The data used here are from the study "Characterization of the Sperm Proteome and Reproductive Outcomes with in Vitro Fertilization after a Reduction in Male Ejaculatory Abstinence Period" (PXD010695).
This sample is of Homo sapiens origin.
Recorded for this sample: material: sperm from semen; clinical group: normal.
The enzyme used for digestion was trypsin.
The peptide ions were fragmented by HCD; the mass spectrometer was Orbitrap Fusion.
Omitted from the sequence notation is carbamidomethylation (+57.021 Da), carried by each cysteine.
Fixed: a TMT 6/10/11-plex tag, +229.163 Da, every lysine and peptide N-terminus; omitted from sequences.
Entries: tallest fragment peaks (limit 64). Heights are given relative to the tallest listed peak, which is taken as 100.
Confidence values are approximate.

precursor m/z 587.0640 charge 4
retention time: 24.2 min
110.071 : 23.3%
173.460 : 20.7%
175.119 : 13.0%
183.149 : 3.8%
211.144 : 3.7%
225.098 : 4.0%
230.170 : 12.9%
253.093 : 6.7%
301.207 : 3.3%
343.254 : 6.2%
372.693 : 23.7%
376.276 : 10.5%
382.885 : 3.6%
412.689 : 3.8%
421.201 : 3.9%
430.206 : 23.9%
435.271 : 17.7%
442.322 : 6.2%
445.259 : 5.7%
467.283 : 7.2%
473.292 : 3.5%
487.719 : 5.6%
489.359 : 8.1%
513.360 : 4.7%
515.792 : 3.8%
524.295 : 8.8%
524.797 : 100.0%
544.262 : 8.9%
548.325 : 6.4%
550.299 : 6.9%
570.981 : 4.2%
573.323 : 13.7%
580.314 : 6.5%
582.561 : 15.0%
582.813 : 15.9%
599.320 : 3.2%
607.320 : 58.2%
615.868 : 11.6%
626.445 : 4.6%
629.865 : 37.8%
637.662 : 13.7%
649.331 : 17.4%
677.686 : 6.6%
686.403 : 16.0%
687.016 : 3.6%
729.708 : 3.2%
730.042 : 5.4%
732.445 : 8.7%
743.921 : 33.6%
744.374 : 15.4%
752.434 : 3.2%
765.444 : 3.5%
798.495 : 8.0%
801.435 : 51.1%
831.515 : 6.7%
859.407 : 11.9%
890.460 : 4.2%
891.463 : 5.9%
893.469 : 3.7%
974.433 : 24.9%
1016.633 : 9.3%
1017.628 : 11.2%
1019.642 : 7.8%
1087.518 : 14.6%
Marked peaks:
  110.071 immonium H
  175.119 y_1
  183.149 PL-CO internal
  211.144 PL internal
  225.098 DH-CO internal
  230.170 tag ion
  253.093 DH internal
  301.207 b_1
  372.693 y_6²⁺
  421.201 y_7-H2O²⁺
  430.206 y_7²⁺
  435.271 y_3
  445.259 b_3
  467.283 b_5²⁺
  473.292 KD internal
  487.719 y_8²⁺
  515.792 b_6-H2O²⁺
  524.797 b_6²⁺
  544.262 y_9²⁺
  550.299 y_4
  573.323 b_7²⁺
  580.314 b_12³⁺
  582.561 precursor-H2O⁴⁺
  582.813 precursor-NH3⁴⁺
  599.320 b_13³⁺
  607.320 y_5
  629.865 b_8²⁺
  637.662 b_14³⁺
  649.331 y_11²⁺
  686.403 b_9²⁺
  743.921 b_10²⁺
  744.374 y_6
  801.435 b_11²⁺
  859.407 y_7
  974.433 y_8
  1087.518 y_9
Leading candidate: AGSMKDPLLDDHGDFIR [0.99]
Modified residues: only the fixed ones | Monoisotopic mass: 2344.2251 Da | Mass error: +0.8 ppm | Bonds covered: 13 of 16 | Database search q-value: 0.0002